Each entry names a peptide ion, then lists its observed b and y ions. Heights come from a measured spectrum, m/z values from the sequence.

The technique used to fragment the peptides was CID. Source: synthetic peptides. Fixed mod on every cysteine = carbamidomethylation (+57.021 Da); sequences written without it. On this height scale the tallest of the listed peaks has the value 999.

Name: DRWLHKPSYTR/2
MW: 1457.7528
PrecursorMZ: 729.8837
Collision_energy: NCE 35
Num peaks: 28
272.135 39 b(2)
276.167 5 y(2)
312.161 4 y(5)(2+)
376.208 1 y(6)(2+)
418.730 6 b(6)(2+)
439.230 13 y(3)
444.738 6 y(7)(2+)
458.215 15 b(3)
467.256 8 b(7)(2+)
501.280 9 y(8)(2+)
510.772 25 b(8)(2+)
526.262 14 y(4)
571.299 25 b(4)
592.304 24 b(9)(2+)
594.320 28 y(9)(2+)
623.315 144 y(5)
642.828 32 b(10)(2+)
672.370 999 y(10)(2+)
708.358 135 b(5)
751.410 60 y(6)
836.453 88 b(6)
888.469 39 y(7)
933.505 4 b(7)
1001.553 34 y(8)
1020.537 6 b(8)
1183.601 13 b(9)
1187.632 103 y(9)
1284.648 31 b(10)

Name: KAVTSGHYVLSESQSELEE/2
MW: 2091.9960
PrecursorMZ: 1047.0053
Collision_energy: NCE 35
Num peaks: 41
299.208 1 b(3)
390.187 17 y(3)
400.255 12 b(4)
472.253 9 b(9)(2+)
487.287 21 b(5)
519.230 11 y(4)
544.309 26 b(6)
572.311 27 b(11)(2+)
606.262 29 y(5)
681.368 76 b(7)
734.320 46 y(6)
744.378 72 b(14)(2+)
775.354 22 y(13)(2+)
821.352 67 y(7)
844.431 176 b(8)
847.381 25 y(15)(2+)
852.415 204 b(16)(2+)
908.957 587 b(17)(2+)
943.500 284 b(9)
947.439 34 y(17)(2+)
950.395 37 y(8)
973.479 999 b(18)(2+)
1037.427 235 y(9)
1056.584 181 b(10)
1143.616 98 b(11)
1150.511 104 y(10)
1249.579 27 y(11)
1272.658 165 b(12)
1359.690 63 b(13)
1412.643 28 y(12)
1487.749 103 b(14)
1549.702 13 y(13)
1574.781 35 b(15)
1606.723 25 y(14)
1693.755 31 y(15)
1703.823 40 b(16)
1794.803 38 y(16)
1816.908 11 b(17)
1893.871 6 y(17)
1945.950 1 b(18)
1964.908 18 y(18)

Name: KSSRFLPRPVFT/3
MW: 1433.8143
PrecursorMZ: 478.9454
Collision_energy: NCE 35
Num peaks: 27
152.087 2 b(3)(2+)
216.134 8 b(2)
230.137 7 b(4)(2+)
267.134 45 y(2)
303.166 6 b(3)
303.672 6 b(5)(2+)
310.182 4 y(5)(2+)
358.708 33 y(6)(2+)
360.214 74 b(6)(2+)
366.202 18 y(3)
415.250 13 y(7)(2+)
459.267 62 b(4)
463.255 93 y(4)
486.791 9 b(8)(2+)
535.317 5 b(9)(2+)
566.835 17 y(9)(2+)
584.851 151 b(10)(2+)
606.336 10 b(5)
610.351 98 y(10)(2+)
619.356 17 y(5)
653.867 597 y(11)(2+)
658.385 999 b(11)(2+)
716.409 157 y(6)
719.420 8 b(6)
816.473 2 b(7)
829.493 10 y(7)
976.561 6 y(8)

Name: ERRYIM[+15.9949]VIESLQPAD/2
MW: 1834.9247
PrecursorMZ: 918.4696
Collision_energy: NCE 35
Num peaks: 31
286.151 8 b(2)
302.135 195 y(3)
430.193 57 y(4)
442.252 49 b(3)
539.297 31 b(8)(2+)
543.277 23 y(5)
603.819 210 b(9)(2+)
605.315 16 b(4)
630.309 82 y(6)
647.335 35 b(10)(2+)
703.877 166 b(11)(2+)
718.399 177 b(5)
759.352 268 y(7)
767.906 825 b(12)(2+)
816.432 61 b(13)(2+)
851.951 668 b(14)(2+)
853.948 999 y(14)(2+)
865.435 143 b(6)
872.436 85 y(8)
964.503 35 b(7)
971.504 17 y(9)
1077.587 71 b(8)
1118.540 18 y(10)
1206.630 151 b(9)
1231.624 4 y(11)
1293.662 2 b(10)
1394.687 30 y(12)
1406.746 32 b(11)
1534.805 13 b(12)
1550.788 19 y(13)
1631.857 2 b(13)

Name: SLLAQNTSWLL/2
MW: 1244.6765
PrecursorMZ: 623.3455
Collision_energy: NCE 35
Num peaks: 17
201.123 85 b(2)
245.186 276 y(2)
314.207 229 b(3)
385.245 212 b(4)
431.265 170 y(3)
513.303 617 b(5)
518.297 207 y(4)
619.345 1 y(5)
627.346 8 b(6)
728.394 204 b(7)
733.388 921 y(6)
815.426 196 b(8)
861.446 244 y(7)
932.484 251 y(8)
1001.505 999 b(9)
1045.568 11 y(9)
1114.589 304 b(10)

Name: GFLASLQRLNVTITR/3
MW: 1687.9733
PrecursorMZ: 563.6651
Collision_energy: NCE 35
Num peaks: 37
175.119 32 y(1)
195.129 3 y(3)(2+)
205.097 97 b(2)
276.167 33 y(2)
295.187 20 y(5)(2+)
318.181 176 b(3)
352.208 25 y(6)(2+)
389.218 164 b(4)
389.251 164 y(3)
437.251 154 b(8)(2+)
476.250 165 b(5)
486.801 259 y(8)(2+)
490.298 537 y(4)
493.793 200 b(9)(2+)
550.814 512 b(10)(2+)
550.830 512 y(9)(2+)
589.334 246 b(6)
589.367 246 y(5)
600.348 424 b(11)(2+)
607.372 214 y(10)(2+)
650.872 803 b(12)(2+)
650.888 803 y(11)(2+)
686.407 999 y(12)(2+)
703.410 221 y(6)
707.414 68 b(13)(2+)
717.393 65 b(7)
742.949 459 y(13)(2+)
757.938 46 b(14)(2+)
816.483 56 y(14)(2+)
816.494 56 y(7)
873.494 28 b(8)
972.595 3 y(8)
986.578 16 b(9)
1100.621 11 b(10)
1100.653 11 y(9)
1199.690 2 b(11)
1213.738 1 y(10)

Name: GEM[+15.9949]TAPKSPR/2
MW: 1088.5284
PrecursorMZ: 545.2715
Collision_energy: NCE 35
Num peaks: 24
175.119 15 y(1)
187.071 14 b(2)
272.172 65 y(2)
292.679 14 y(5)(2+)
328.198 7 y(6)(2+)
334.107 63 b(3)
359.204 147 y(3)
366.173 2 b(7)(2+)
378.722 38 y(7)(2+)
409.689 1 b(8)(2+)
435.154 30 b(4)
452.239 467 y(8)(2+)
458.216 4 b(9)(2+)
487.299 43 y(4)
506.192 159 b(5)
516.761 36 y(9)(2+)
584.352 999 y(5)
603.244 9 b(6)
655.389 172 y(6)
731.339 10 b(7)
756.436 196 y(7)
818.371 37 b(8)
903.472 19 y(8)
915.424 11 b(9)

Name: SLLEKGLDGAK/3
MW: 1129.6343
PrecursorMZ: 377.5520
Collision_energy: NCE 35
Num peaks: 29
138.089 1 y(3)(2+)
147.113 9 y(1)
195.603 1 y(4)(2+)
201.123 113 b(2)
218.150 1 y(2)
252.145 2 y(5)(2+)
275.171 11 y(3)
280.656 3 y(6)(2+)
286.176 2 b(5)(2+)
314.207 12 b(3)
344.703 9 y(7)(2+)
371.229 6 b(7)(2+)
390.198 9 y(4)
409.224 70 y(8)(2+)
428.742 4 b(8)(2+)
443.250 5 b(4)
457.253 5 b(9)(2+)
465.766 999 y(9)(2+)
492.772 7 b(10)(2+)
503.282 2 y(5)
522.308 19 y(10)(2+)
560.304 9 y(6)
571.345 1 b(5)
628.366 1 b(6)
688.399 5 y(7)
741.451 1 b(7)
817.441 1 y(8)
856.477 1 b(8)
913.499 1 b(9)